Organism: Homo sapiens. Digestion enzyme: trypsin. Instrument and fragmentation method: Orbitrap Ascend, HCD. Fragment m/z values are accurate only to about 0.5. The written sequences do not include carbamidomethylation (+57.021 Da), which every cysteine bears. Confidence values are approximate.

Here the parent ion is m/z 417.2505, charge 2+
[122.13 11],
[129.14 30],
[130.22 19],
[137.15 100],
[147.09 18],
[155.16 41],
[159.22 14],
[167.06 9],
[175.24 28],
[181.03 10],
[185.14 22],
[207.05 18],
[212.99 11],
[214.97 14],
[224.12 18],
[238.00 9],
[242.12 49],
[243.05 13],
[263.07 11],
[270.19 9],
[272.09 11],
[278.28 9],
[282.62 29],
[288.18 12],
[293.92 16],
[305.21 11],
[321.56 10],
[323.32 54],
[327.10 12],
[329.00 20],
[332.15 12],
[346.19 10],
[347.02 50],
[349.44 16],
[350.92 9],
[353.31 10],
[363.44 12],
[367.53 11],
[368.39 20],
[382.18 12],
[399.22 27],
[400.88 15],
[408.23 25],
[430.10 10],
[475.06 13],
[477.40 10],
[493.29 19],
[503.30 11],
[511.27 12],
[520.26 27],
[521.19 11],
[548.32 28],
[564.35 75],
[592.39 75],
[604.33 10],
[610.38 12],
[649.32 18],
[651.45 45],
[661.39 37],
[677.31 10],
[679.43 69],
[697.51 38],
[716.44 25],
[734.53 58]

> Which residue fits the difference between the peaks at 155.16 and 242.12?
A difference of 86.96 is observed; it matches serine (S), residue mass 87.03.

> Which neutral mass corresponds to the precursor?
832.486 Da, where the mass equals 2 times (m/z − 1.00728).

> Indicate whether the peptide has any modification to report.
Yes. On the peptide: a heavy SILAC label on R3 and a heavy SILAC label on K8.

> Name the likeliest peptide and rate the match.
VGR[Label:13C(6)15N(4)]PTASK[Label:13C(6)15N(2)]
Match confidence: almost certain, 99%

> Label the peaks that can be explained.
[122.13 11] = none,
[129.14 30] = a2,
[130.22 19] = none,
[137.15 100] = y1-18,
[147.09 18] = none,
[155.16 41] = y1,
[159.22 14] = none,
[167.06 9] = none,
[175.24 28] = none,
[181.03 10] = none,
[185.14 22] = none,
[207.05 18] = none,
[212.99 11] = none,
[214.97 14] = none,
[224.12 18] = none,
[238.00 9] = none,
[242.12 49] = y2,
[243.05 13] = none,
[263.07 11] = none,
[270.19 9] = none,
[272.09 11] = none,
[278.28 9] = none,
[282.62 29] = none,
[288.18 12] = none,
[293.92 16] = none,
[305.21 11] = b3-18,
[321.56 10] = none,
[323.32 54] = b3,
[327.10 12] = none,
[329.00 20] = none,
[332.15 12] = none,
[346.19 10] = none,
[347.02 50] = none,
[349.44 16] = none,
[350.92 9] = none,
[353.31 10] = none,
[363.44 12] = none,
[367.53 11] = none,
[368.39 20] = none,
[382.18 12] = none,
[399.22 27] = none,
[400.88 15] = none,
[408.23 25] = parent-18^2,
[430.10 10] = none,
[475.06 13] = none,
[477.40 10] = none,
[493.29 19] = none,
[503.30 11] = b5-18,
[511.27 12] = y5,
[520.26 27] = none,
[521.19 11] = none,
[548.32 28] = none,
[564.35 75] = none,
[592.39 75] = b6,
[604.33 10] = none,
[610.38 12] = none,
[649.32 18] = none,
[651.45 45] = none,
[661.39 37] = b7-18,
[677.31 10] = none,
[679.43 69] = b7,
[697.51 38] = none,
[716.44 25] = y7-18,
[734.53 58] = y7